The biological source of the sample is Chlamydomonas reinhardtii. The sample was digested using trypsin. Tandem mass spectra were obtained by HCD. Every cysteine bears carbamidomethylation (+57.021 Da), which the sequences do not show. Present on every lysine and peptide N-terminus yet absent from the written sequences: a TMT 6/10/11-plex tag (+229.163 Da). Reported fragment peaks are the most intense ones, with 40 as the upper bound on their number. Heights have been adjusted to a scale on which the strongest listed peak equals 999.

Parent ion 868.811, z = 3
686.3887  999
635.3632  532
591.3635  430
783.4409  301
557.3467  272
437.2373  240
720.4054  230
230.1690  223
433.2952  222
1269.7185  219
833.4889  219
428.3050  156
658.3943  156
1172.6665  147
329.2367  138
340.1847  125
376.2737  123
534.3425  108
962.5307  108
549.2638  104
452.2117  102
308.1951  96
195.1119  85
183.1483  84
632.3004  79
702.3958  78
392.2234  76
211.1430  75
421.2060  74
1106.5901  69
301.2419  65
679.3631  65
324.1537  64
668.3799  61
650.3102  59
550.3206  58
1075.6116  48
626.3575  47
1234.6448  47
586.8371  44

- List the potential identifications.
  1) VVEEPPPEQTPPLELEGTGK - 0.99

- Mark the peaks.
  internal PL-CO 183.15, internal PP 195.11, internal PL 211.14, whole tag 230.17, a1 301.24, internal PPL 308.20, internal EPP 324.15, b1 329.24, internal PLE 340.18, y1 376.27, internal EPPP 421.21, b2 428.31, y2 433.30, internal PPLE 437.24, internal PPEQ 452.21, y3 534.34, internal PPPEQ 549.26, internal PPLEL 550.32, b3 557.35, y9^2 586.84, y4 591.36, y10-H2O^2 626.36, y10^2 635.36, internal PPPEQT 650.31, a4 658.39, b4-H2O 668.38, internal PPLELE 679.36, b4 686.39, y5-H2O 702.40, y5 720.41, b5 783.44, y6 833.49, y7 962.53, y8 1075.61, b8 1106.59, y9 1172.67, b9 1234.64, y10 1269.72